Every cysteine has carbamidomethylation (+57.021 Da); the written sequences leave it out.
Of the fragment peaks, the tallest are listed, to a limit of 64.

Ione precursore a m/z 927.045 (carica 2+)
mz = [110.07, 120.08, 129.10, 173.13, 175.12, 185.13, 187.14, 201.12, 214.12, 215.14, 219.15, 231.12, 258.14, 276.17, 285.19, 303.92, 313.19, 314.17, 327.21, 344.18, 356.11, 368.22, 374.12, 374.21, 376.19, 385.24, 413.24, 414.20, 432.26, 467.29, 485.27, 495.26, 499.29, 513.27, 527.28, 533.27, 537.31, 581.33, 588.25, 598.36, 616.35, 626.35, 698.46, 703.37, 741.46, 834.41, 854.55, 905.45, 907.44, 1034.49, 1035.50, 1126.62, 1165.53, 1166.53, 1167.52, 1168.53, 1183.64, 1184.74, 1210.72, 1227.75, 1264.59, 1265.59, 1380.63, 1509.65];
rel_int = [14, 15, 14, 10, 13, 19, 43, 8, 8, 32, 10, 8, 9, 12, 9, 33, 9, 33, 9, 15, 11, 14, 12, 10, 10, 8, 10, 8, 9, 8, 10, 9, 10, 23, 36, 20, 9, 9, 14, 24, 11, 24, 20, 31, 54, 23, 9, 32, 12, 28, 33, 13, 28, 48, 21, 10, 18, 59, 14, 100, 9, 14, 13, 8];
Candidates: {"IAEVGGVPYLLPLVNK[Carbamyl]K": "fairly confident"}
Chemical formula: C87H145N21O23 | Intensity explained: 33% | Bond coverage: 8 of 16 | Residues whose order the peaks leave open: I1-A2, P8-L10, P12-V14, N15-K17
Peak annotations: 432.26 y3, 741.46 y6, 854.55 y7, 1227.75 y10, 185.13 b2, 314.17 b3, 413.24 b4, 527.28 b6, 626.35 b7, 129.10 y1-H2O, 1210.72 y10-NH3, 385.24 a4, 499.29 a6, 598.36 a7, 214.12 int(VGG), 313.19 int(VGGV), 327.21 int(LVN), 374.21 int(PYL)

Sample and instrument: Sample from Mus musculus. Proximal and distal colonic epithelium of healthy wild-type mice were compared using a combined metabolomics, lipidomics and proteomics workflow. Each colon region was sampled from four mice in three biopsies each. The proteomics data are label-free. Conditions of this sample: genotype: wild type; health: healthy. The peptides result from digestion with trypsin. Mass spectrometer: Q Exactive HF-X. Fragmentation method: HCD.